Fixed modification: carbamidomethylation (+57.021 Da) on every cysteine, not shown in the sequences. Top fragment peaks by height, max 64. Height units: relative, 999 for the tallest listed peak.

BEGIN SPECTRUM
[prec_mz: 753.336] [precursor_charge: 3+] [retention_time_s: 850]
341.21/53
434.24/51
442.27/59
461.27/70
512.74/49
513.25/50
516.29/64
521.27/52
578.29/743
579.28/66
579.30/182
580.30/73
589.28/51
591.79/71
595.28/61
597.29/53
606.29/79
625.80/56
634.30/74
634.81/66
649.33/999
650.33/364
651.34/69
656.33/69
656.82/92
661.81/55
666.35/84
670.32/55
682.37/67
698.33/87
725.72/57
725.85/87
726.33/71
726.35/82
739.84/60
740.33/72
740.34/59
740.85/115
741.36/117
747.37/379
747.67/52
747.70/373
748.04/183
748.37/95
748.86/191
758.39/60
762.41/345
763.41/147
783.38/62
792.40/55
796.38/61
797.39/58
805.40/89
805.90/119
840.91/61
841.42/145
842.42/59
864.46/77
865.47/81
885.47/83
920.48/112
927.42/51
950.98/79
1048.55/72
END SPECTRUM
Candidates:
1. NMDEVHGGSPWGAGTIAGSDGSR (very strong, 99%)
Mods: none | Chemical formula: C92H140N30O35S | Monoisotopic mass: 2256.9818 Da | Explained intensity: 52% | Backbone bonds with an ion: 13 of 22 | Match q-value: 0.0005 | From protein: Protoplast secreted protein 2 (PST2, Q12335) | Location: 152-174 | Taxon: Saccharomyces cerevisiae | Termini: one end was not made by the enzyme
Peak annotations: 434.24 is y4; 512.74 is b10^2+; 521.27 is y5; 578.29 is y6; 579.28 is y6 isotope; 589.28 is b5; 634.30 is b12^2+; 649.33 is y7; 650.33 is y7 isotope; 666.35 is y14^2+; 698.33 is b14^2+ or a6; 726.35 is b6; 747.37 is p-H2O^3+; 762.41 is y8; 763.41 is y8 isotope; 783.38 is b7; 805.40 is b16^2+; 840.91 is b17^2+; 920.48 is y10; 927.42 is b9; 1048.55 is y12

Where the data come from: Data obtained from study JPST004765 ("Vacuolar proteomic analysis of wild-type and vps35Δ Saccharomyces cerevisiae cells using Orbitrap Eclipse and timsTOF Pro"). The sample was obtained from Saccharomyces cerevisiae. Experimental condition: strain: BY4741; material: isolated vacuoles; genotype: vps35 deletion; time: stationary phase. The proteins had been digested by trypsin. Fragment tolerance: 0.5 m/z.